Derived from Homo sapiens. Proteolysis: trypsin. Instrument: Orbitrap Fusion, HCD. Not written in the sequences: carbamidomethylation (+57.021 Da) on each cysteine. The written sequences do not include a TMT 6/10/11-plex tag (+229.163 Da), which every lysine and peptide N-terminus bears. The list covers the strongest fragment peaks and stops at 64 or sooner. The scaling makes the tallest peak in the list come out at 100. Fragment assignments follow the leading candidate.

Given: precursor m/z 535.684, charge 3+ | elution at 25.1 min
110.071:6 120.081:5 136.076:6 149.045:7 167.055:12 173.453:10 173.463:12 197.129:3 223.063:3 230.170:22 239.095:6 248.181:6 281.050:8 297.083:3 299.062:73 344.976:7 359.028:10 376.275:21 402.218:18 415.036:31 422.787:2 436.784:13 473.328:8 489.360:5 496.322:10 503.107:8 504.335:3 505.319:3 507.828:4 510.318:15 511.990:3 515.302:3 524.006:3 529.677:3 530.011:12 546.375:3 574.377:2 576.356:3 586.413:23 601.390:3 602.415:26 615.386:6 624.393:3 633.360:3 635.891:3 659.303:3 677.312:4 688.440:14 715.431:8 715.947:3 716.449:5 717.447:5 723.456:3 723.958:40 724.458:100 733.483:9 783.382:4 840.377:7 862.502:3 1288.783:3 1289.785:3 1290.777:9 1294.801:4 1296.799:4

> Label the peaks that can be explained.
376.28 [y_1], 489.36 [y_2], 586.41 [y_3], 733.48 [y_4], 602.42 [y_6++], 402.22 [b_2], 515.30 [b_3], 436.78 [b_4++], 510.32 [b_5++], 615.39 [b_7++], 716.45 [y_4-NH3], 529.68 [prec-H2O+++], 530.01 [prec-NH3+++], 120.08 [Imm-F], 230.17 [intact tag]

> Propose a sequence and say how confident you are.
GDLKFPLK
Assignment confidence: 0.99